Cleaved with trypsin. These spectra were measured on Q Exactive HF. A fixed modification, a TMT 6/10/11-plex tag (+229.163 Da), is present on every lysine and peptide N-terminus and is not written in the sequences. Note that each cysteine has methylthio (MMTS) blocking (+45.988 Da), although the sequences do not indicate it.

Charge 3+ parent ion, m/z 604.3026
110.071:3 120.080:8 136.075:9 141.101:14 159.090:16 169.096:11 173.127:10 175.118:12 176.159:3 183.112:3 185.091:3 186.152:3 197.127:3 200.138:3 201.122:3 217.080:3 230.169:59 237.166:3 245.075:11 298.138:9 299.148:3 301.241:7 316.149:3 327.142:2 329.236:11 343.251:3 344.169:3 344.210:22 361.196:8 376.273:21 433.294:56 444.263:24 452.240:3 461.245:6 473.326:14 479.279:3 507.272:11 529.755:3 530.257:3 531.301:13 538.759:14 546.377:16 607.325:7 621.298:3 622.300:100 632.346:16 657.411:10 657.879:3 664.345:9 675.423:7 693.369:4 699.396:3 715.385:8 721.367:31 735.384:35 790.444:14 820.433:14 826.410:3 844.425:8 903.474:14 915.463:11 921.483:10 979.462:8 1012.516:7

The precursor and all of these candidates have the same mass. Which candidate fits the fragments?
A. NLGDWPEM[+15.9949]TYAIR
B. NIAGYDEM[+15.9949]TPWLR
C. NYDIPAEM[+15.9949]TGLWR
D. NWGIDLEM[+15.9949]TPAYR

C (NYDIPAEM[+15.9949]TGLWR). b and y ion matches: 2 for A, 2 for B, 11 for C and 3 for D.

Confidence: 0.99
Interpreted peaks:
* 136.075 = Y immonium
* 159.090 = W immonium
* 175.118 = y1
* 230.169 = cleaved tag
* 298.138 = PAE internal
* 344.169 = y2-NH3
* 344.210 = b1
* 361.196 = y2
* 479.279 = a2
* 507.272 = b2
* 529.755 = y9-H2O++
* 530.257 = y9-H2O++ M+1
* 531.301 = y4
* 538.759 = y9++
* 622.300 = b3
* 632.346 = y5
* 715.385 = y6-CH4SO
* 735.384 = b4
* 844.425 = y7-CH4SO
* 903.474 = b6
* 915.463 = y8-CH4SO
* 979.462 = y8
* 1012.516 = y9-CH4SO